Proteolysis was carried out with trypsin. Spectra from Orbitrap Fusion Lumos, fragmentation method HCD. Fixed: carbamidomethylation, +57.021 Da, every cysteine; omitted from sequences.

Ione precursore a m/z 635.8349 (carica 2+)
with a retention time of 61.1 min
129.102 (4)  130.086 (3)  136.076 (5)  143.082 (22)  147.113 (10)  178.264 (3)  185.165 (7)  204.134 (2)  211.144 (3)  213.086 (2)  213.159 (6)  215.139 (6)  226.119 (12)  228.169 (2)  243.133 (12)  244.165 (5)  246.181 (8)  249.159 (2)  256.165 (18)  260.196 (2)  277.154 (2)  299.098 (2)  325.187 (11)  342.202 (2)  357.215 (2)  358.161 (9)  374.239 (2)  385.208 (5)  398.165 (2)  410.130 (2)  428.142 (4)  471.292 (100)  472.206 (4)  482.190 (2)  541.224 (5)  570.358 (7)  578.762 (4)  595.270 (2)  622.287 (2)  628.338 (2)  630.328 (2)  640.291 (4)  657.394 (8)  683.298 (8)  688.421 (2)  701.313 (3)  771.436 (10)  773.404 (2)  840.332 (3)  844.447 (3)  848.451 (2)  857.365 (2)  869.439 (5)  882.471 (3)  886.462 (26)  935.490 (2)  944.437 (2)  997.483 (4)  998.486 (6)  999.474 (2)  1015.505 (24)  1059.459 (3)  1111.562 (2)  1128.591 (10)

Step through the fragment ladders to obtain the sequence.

The neutral mass is 1269.655 Da for the 2+ precursor at m/z 635.8349.

y ions: C-terminus first, starting mass water plus a proton (19.018):
y1 147.113: +128.095 = K
y2 246.181: +99.068 = V
y3 374.239: +128.058 = Q
y4 471.292: +97.053 = P
y5 570.358: +99.066 = V
y6 657.394: +87.036 = S
y7 771.436: +114.042 = N
y8 886.462: +115.026 = D
y9 1015.505: +129.043 = E
y10 1128.591: +113.086 = L/I
Gap from the last y ion to MH+: 142.07 = maybe A + A

The b-ion series, read from the N-terminus, with a start of 1.007 (one proton):
b? 143.082: +142.075 = maybe A + A
b? 256.165: +113.083 = L/I
b? 385.208: +129.043 = E
b? 701.313: +316.105 = an unassigned stretch

These singly charged ions give only part of the sequence: <142.075>LEDNSVPQVK. L = Leu or Ile.

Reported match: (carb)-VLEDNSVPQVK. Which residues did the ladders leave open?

- (carb)-V: calculated 142.074, observed 142.075
Whole peptide: calculated 1269.656 Da, measured 1269.655.

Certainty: probable
Fragment assignments: 129.102 = y1-H2O+ | 130.086 = y1-NH3+ | 143.082 = b1+ | 147.113 = y1+ | 215.139 = int(LE-CO) | 226.119 = int(PQ) | 228.169 = a2+ | 243.133 = int(LE) | 246.181 = y2+ | 256.165 = b2+ | 325.187 = int(VPQ) | 357.215 = a3+ | 358.161 = int(LED) | 374.239 = y3+ | 385.208 = b3+ | 471.292 = y4+ | 472.206 = int(LEDN) | 570.358 = y5+ | 657.394 = y6+ | 683.298 = b6-H2O+ | 701.313 = b6+ | 771.436 = y7+ | 869.439 = y8-NH3+ | 886.462 = y8+ | 998.486 = y9-NH3+ | 1015.505 = y9+ | 1111.562 = y10-NH3+ | 1128.591 = y10+